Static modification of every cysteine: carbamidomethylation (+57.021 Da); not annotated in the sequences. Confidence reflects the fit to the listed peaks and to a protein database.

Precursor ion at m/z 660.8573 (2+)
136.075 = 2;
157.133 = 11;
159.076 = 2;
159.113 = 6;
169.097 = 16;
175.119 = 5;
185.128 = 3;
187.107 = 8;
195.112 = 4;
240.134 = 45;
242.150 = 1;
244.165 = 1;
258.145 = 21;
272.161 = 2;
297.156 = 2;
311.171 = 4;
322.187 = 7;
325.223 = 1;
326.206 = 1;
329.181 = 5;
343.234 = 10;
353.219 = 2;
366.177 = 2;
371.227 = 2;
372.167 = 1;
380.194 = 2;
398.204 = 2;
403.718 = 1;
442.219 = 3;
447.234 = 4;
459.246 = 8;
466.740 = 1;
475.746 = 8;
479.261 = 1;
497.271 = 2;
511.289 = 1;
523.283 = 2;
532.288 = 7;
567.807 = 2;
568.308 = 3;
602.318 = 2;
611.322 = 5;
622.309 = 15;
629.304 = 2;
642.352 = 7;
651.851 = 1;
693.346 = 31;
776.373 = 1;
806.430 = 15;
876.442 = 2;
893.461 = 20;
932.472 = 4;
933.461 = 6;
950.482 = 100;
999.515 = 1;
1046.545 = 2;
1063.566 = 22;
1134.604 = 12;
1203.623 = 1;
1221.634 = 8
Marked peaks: y_8 (950.482) | b_3-18 (240.134) | y_5 (693.346) | y_9 (1063.566) | b_3 (258.145) | y_7 (893.461) | b_2-18 (169.097) | y_6 (806.430) | y_4 (622.309) | y_10 (1134.604) | internal AI-28 (157.133) | a_4 (343.234) | y_8(2+) (475.746) | y_3 (459.246) | b_2 (187.107) | y_11 (1221.634) | y_9(2+) (532.288) | y_2 (322.187) | y_8-17 (933.461) | a_2 (159.113) | y_1 (175.119) | y_11(2+) (611.322) | internal SAIG (329.181) | y_8-18 (932.472) | y_7(2+) (447.234) | internal AI (185.128) | y_3-17 (442.219) | y_10(2+) isotope (568.308) | y_9-18(2+) (523.283) | internal SAI (272.161) | y_10(2+) (567.807) | internal SA (159.076) | b_6-18 (497.271) | b_4-18 (353.219) | b_4 (371.227) | y_9-17 (1046.545) | y_7-17 (876.442) | y_11-18(2+) (602.318) | imm. Y (136.075) | y_6(2+) (403.718) | parent-18(2+) (651.851) | y_8-18(2+) (466.740) | internal AIG (242.150) | internal AYH (372.167) | y_11-18 (1203.623) | b_10 (999.515)
Top candidate: VSAIGSIAYHFR
P(correct): 0.99
Elemental formula: C61H93N17O16; Mass error: +1.1 ppm; Share of listed intensity explained: 93%

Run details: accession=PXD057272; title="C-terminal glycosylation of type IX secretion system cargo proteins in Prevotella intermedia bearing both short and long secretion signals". The specimen is from Prevotella intermedia ATCC 25611 = DSM 20706. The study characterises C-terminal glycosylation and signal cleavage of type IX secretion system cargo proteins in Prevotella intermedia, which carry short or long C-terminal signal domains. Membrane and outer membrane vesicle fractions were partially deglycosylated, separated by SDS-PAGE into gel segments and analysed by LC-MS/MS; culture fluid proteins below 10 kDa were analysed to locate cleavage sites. Recorded for this sample: strain: ATCC 25611; medium: brain-heart infusion and tryptic soy broth with hemin, vitamin K and cysteine; time: 24 h growth. The sample was digested using trypsin. Acquisition was done on Orbitrap Fusion Lumos.